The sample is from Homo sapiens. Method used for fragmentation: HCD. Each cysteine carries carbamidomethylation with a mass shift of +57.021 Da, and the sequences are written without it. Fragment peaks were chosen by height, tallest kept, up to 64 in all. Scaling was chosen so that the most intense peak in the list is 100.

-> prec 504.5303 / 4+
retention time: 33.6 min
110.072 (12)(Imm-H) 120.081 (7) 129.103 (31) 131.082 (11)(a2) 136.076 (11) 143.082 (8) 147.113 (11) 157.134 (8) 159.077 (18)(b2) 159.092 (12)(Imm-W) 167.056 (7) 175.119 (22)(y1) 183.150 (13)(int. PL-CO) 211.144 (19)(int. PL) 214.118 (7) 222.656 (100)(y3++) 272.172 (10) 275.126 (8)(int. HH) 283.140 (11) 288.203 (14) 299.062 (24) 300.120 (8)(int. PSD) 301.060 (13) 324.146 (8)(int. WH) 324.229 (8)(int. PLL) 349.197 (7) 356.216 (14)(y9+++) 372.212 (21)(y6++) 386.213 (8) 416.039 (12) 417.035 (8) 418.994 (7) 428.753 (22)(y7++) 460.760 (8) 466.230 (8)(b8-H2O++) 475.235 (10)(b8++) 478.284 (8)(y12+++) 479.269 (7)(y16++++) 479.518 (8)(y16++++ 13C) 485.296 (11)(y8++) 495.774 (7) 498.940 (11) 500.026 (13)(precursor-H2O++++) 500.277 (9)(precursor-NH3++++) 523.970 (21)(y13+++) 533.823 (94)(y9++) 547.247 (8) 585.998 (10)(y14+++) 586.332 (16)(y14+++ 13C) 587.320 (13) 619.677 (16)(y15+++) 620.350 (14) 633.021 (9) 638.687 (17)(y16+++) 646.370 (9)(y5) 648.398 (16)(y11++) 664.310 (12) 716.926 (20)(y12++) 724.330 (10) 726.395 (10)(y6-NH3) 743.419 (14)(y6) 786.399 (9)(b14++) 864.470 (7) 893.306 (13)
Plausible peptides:
* TGTWHHTKPLLPSDLRR 0.99
PTMs: none
Calculated mass: 2014.0861 Da
Precursor mass error: +3.0 ppm
Matched intensity: 66%
Cleavages seen: 13 of 16
Residues the ladder does not order: T7-K8, S13-D14, L15-R16